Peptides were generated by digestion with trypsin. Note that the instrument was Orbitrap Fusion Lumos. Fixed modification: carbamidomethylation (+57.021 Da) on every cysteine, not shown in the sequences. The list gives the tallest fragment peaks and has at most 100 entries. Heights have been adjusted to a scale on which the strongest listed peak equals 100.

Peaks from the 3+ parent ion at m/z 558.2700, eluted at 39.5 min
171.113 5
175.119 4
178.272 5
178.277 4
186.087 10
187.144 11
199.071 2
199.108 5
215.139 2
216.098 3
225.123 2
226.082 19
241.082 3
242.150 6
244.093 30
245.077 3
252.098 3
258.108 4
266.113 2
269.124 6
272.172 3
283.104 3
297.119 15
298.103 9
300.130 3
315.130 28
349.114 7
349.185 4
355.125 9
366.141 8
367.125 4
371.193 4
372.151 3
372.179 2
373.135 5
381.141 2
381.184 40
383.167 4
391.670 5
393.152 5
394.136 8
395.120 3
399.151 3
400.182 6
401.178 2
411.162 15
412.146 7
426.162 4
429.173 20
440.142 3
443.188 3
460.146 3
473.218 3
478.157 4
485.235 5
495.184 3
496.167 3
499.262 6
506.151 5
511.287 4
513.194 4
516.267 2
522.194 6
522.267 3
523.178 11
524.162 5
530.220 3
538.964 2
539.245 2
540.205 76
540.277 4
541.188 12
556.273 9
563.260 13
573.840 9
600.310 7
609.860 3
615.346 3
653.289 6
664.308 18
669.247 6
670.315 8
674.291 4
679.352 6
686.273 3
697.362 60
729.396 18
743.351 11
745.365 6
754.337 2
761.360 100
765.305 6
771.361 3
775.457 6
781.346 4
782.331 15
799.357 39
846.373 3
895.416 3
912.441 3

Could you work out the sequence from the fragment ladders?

Precursor m/z 558.2700, charge 3+, neutral mass 1671.788 Da.

y series, reading in from the C-terminus, initial value water plus a proton (19.018):
y1 175.119: +156.101 = R
y2 272.172: +97.053 = P
y ion 563.260: +291.088 = a gap (could be C(+57.02) + M, in either order)
y ion 664.308: +101.048 = T
y ion 761.360: +97.052 = P
Between the last y ion and the whole peptide (MH+): 911.44 = a gap, not read here

Reading the b ions from the N-terminus, with a proton (1.007) as the start:
b2 242.150: +241.143 = a gap (could be L/I + Q, in either order)
b3 371.193: +129.043 = E
b4 485.235: +114.042 = N
b5 556.273: +71.038 = A
b6 670.315: +114.042 = N
b7 799.357: +129.042 = E
b8 912.441: +113.084 = L/I

These singly charged ions give only part of the sequence: (241.143 Da)ENANELPT(291.088 Da)PR. Mass does not tell L from I, so L stands for either.

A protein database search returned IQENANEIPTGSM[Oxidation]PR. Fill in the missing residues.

241.143 Da is IQ, whose residues add up to 241.143.
291.088 Da is GSM[Oxidation], whose residues add up to 291.089.
Total: 1671.789 Da calculated, 1671.788 Da from the precursor.

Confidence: 0.99
Marked peaks:
mz,ion
761.36,y7
697.36,y7-64
381.18,y7(2+)
799.36,b7
315.13,int ENA
429.17,int ENAN
664.31,y6
782.33,b7-17
297.12,int ENA-18
563.26,y5
743.35,y7-18
556.27,b5
670.32,b6
600.31,y6-64
242.15,b2
499.26,y5-64
653.29,b6-17
485.24,b4
349.19,y7-64(2+)
175.12,y1
781.35,b7-18
371.19,b3
443.19,int QENA
372.15,int QEN
912.44,b8
300.13,int NAN
272.17,y2
895.42,b8-17
771.36,y14-18(2+)
372.18,y7-18(2+)
539.25,b5-17
225.12,b2-17